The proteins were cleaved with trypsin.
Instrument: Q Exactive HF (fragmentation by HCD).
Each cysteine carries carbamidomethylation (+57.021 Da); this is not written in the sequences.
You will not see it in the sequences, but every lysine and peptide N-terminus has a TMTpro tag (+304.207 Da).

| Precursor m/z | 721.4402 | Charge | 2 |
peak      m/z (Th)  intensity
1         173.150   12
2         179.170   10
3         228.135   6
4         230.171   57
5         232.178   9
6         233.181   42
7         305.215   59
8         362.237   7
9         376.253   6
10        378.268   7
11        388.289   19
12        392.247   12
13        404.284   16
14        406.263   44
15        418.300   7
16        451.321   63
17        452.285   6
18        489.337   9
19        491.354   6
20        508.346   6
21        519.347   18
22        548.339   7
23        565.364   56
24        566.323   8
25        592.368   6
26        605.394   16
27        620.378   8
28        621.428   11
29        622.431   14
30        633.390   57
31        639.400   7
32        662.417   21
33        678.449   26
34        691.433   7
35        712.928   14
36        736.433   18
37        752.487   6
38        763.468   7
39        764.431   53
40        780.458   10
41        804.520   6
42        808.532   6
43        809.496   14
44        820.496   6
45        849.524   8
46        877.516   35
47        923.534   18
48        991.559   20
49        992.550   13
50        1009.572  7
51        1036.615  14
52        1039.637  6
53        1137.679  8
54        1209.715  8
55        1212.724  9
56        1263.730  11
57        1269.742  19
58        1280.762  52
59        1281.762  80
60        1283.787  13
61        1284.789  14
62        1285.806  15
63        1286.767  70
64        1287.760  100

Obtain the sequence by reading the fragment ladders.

A precursor at m/z 721.4402 with charge 2+ means a neutral mass of 1440.866 Da.

y series, read from the C-terminus, beginning at water plus a proton (19.018):
y1 451.321: +432.303 = K(+304.21)
y2 565.364: +114.043 = N
y3 662.417: +97.053 = P
y4 763.468: +101.051 = T
Last y ion to MH+: 678.41 = a gap, left open

b series, N-terminal end first, starting from the mass of a proton (1.007):
b1 452.285: +451.278 = F with the terminal +304.21
b2 566.323: +114.038 = N
b4 780.458: +214.135 = tentatively L/I + T, order unknown
b5 877.516: +97.058 = P
b6 991.559: +114.043 = N
MH+ less water exceeds the last b ion by 432.30, corresponding to K(+304.21)

b 566.323 plus y 763.468 differs from the neutral mass plus two protons by 113.09 = L/I

The peptide in the match is FNITPNK, at 1440.859 Da by calculation. The ladders do not distinguish L from I.

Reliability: 90%
Peak assignments: 451.321 y1; 565.364 y2; 662.417 y3; 763.468 y4; 452.285 b1; 566.323 b2; 780.458 b4; 877.516 b5; 991.559 b6; 548.339 y2-NH3; 712.928 precursor-NH3++; 305.215 whole tag